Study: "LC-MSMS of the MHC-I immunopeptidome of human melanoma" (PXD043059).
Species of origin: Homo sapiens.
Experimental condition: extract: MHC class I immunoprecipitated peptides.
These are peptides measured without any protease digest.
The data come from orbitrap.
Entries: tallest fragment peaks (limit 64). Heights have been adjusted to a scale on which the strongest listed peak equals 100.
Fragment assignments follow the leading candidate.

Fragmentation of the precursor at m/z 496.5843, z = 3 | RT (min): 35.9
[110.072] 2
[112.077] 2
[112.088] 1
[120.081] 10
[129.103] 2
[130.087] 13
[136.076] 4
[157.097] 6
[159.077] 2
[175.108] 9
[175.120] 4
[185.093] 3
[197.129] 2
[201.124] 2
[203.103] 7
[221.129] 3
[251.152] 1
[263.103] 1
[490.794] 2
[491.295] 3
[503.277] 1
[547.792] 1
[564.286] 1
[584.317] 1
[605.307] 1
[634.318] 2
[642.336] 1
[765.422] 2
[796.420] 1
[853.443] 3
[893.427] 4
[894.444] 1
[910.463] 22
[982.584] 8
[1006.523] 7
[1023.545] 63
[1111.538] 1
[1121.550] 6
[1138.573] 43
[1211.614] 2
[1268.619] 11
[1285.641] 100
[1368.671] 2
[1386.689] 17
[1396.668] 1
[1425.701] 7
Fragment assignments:
m/z 175.120: y1
m/z 796.420: y6
m/z 853.443: y7
m/z 910.463: y8
m/z 1023.545: y9
m/z 1138.573: y10
m/z 1285.641: y11
m/z 1386.689: y12
m/z 203.103: b2
m/z 642.336: y5-NH3
m/z 1006.523: y9-NH3
m/z 503.277: y9-H2O++
m/z 1121.550: y10-NH3
m/z 1268.619: y11-NH3
m/z 634.318: y11-H2O++
m/z 1368.671: y12-H2O
m/z 185.093: b2-H2O
m/z 175.108: a2
m/z 263.103: int. FD
m/z 110.072: Imm-H
m/z 112.088: Imm-R-NH3
m/z 120.081: Imm-F
Possible identities:
1. TTFDLGGHEQARR | 99%
Calculated mass: 1486.7277 Da
Explained intensity: 81%
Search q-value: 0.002
Observed mass: 1486.731 Da